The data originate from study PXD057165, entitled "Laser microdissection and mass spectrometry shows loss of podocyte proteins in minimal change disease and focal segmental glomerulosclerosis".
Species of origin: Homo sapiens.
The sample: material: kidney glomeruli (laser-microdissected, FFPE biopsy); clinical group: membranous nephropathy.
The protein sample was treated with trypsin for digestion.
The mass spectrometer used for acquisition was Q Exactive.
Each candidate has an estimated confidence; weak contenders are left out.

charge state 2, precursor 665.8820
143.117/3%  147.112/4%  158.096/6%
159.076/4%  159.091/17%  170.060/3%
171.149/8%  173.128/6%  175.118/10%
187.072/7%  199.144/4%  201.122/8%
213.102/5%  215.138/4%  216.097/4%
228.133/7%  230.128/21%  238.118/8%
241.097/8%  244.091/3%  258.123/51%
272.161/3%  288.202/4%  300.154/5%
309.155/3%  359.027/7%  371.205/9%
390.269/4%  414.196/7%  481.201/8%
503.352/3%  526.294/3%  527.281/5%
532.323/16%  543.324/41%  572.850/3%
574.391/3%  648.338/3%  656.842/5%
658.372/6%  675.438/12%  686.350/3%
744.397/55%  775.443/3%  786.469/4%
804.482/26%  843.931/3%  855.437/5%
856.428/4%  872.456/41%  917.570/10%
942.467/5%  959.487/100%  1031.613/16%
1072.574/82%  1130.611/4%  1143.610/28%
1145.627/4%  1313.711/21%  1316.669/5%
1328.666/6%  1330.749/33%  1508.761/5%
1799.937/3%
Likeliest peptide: DALNIETAIK(+14.02)TK
Assignment confidence: very low, 35%
Measured neutral mass: 1329.749 Da
Identified fragments: 1330.749 (parent); 804.482 (y7); 1031.613 (y9); 675.438 (y6); 917.570 (y8); 414.196 (b4); 187.072 (b2); 300.154 (b3); 527.281 (b5); 147.112 (y1); 390.269 (y3); 786.469 (y7-18); 159.076 (a2); 503.352 (y4); 572.850 (y10^2+); 272.161 (a3); 574.391 (y5)